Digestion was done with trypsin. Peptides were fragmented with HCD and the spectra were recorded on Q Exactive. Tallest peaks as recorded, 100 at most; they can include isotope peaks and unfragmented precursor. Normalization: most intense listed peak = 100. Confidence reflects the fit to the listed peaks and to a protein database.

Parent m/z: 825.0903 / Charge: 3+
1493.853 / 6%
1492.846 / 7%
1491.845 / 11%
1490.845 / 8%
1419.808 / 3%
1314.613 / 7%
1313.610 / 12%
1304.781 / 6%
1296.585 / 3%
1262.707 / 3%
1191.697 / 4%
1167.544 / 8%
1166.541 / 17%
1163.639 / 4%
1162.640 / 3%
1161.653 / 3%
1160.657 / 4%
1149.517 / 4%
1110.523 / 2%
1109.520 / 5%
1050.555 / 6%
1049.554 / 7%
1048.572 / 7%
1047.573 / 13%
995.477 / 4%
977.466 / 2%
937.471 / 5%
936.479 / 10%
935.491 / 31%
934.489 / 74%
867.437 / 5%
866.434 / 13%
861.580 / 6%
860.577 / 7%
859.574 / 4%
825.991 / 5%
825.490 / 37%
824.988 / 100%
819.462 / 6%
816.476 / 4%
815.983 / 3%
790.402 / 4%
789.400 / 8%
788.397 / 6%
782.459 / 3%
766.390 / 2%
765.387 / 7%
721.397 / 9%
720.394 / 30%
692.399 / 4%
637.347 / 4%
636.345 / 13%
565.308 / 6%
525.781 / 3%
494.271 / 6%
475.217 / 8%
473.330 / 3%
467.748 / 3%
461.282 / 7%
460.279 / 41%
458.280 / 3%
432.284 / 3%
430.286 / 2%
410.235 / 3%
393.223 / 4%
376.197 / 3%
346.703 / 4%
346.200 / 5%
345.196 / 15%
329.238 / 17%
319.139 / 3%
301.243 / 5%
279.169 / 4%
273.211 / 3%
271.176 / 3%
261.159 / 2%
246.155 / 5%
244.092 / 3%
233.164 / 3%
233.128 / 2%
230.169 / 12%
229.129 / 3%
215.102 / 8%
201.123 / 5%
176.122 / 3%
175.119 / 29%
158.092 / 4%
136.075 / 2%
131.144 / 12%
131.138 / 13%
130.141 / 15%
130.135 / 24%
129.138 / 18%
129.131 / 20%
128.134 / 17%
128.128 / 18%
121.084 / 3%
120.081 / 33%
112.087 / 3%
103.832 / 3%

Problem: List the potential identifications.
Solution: (tmt)-VMPYVDILFGNETEAATFAR (prob. 99%)

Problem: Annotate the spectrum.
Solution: 112.087 -> imm(R-NH3), 120.081 -> imm(F), 121.084 -> imm(F)+i, 128.128 -> reporter ion, 128.134 -> reporter ion, 129.131 -> reporter ion, 129.138 -> reporter ion, 130.135 -> reporter ion, 130.141 -> reporter ion, 131.138 -> reporter ion, 131.144 -> reporter ion, 136.075 -> imm(Y), 158.092 -> y1-NH3, 175.119 -> y1, 176.122 -> y1+i, 215.102 -> VD internal, 229.129 -> y2-NH3, 230.169 -> cleaved tag, 233.164 -> LF-CO internal, 244.092 -> NE internal, 246.155 -> y2, 261.159 -> LF internal, 301.243 -> a1, 319.139 -> FGN internal, 329.238 -> b1, 376.197 -> y3-NH3, 393.223 -> y3, 432.284 -> a2, 460.279 -> b2, 461.282 -> b2+i, 475.217 -> PYVD internal, 494.271 -> y4, 565.308 -> y5, 636.345 -> y6, 637.347 -> y6+i, 692.399 -> a4, 720.394 -> b4, 721.397 -> b4+i, 765.387 -> y7, 766.390 -> y7+i, 819.462 -> b5, 866.434 -> y8, 867.437 -> y8+i, 934.489 -> b6, 935.491 -> b6+i, 977.466 -> y9-H2O, 995.477 -> y9, 1047.573 -> b7, 1048.572 -> b7+i, 1109.520 -> y10, 1110.523 -> y10+i, 1149.517 -> y11-NH3, 1160.657 -> b8, 1161.653 -> b8+i, 1166.541 -> y11, 1167.544 -> y11+i, 1296.585 -> y12-NH3, 1313.610 -> y12, 1314.613 -> y12+i